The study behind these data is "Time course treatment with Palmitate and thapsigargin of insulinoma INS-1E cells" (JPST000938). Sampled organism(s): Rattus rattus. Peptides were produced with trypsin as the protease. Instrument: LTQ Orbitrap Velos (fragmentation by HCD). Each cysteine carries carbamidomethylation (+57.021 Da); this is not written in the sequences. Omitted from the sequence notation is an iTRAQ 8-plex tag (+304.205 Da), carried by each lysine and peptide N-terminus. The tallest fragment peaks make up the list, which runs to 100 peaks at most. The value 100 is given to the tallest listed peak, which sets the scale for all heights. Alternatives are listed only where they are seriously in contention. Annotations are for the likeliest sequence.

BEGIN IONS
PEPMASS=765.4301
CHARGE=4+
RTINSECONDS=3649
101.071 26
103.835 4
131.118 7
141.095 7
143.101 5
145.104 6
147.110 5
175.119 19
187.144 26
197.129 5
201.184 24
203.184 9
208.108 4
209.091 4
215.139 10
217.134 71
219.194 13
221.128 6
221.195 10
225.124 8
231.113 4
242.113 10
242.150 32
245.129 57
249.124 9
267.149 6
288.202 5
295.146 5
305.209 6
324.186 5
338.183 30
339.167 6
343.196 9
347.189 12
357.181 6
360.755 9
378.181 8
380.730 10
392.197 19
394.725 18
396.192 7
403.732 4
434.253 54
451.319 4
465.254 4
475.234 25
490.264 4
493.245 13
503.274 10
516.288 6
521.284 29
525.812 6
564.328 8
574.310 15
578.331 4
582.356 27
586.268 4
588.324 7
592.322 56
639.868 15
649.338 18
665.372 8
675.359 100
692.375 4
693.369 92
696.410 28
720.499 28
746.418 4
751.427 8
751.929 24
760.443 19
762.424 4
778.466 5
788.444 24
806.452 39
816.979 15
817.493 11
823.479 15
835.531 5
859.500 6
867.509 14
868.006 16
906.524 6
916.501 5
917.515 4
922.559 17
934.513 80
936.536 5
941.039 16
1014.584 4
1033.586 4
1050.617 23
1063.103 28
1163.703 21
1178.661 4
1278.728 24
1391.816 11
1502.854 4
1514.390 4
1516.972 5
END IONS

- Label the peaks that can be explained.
  101.071 (immonium Q), 175.119 (y1+), 187.144 (int. TL-CO), 197.129 (int. TL-H2O), 215.139 (int. TL), 217.134 (int. PF-CO), 221.128 (int. FT-CO), 231.113 (int. FT-H2O), 242.150 (int. LQ), 245.129 (int. PF), 249.124 (int. FT), 267.149 (int. FF-CO), 288.202 (y2+), 295.146 (int. FF), 305.209 (intact tag), 343.196 (int. TLQ), 357.181 (int. QLD), 360.755 (y3++), 378.181 (int. FFT-H2O), 392.197 (int. PFF), 396.192 (int. FFT), 434.253 (b1+), 490.264 (int. FTLQ), 493.245 (int. PFFT), 503.274 (b2-H2O+), 521.284 (b2+), 525.812 (y6++), 564.328 (a3+), 574.310 (b3-H2O+), 582.356 (y7++), 592.322 (b3+), 639.868 (y8++), 665.372 (a4+), 675.359 (b4-H2O+), 693.369 (b4+), 696.410 (y9++), 720.499 (y3+), 751.427 (y10-H2O++), 751.929 (y10-NH3++), 760.443 (y10++), 778.466 (a5+), 788.444 (b5-H2O+), 806.452 (b5+), 816.979 (y11++), 817.493 (y11++ 13C), 835.531 (y4+), 867.509 (y12++), 868.006 (y12++ 13C), 906.524 (a6+), 916.501 (b6-H2O+), 917.515 (b6-H2O+ 13C), 922.559 (y5+), 934.513 (b6+), 941.039 (y13++), 1014.584 (y14++), 1033.586 (y6-NH3+), 1050.617 (y6+), 1063.103 (y15++), 1163.703 (y7+), 1278.728 (y8+), 1391.816 (y9+), 1502.854 (y10-NH3+)

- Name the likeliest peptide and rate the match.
    ESATLQPFFTLQLDIQSDKIR: confident, 99%

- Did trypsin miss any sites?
  After K19; 1 in total.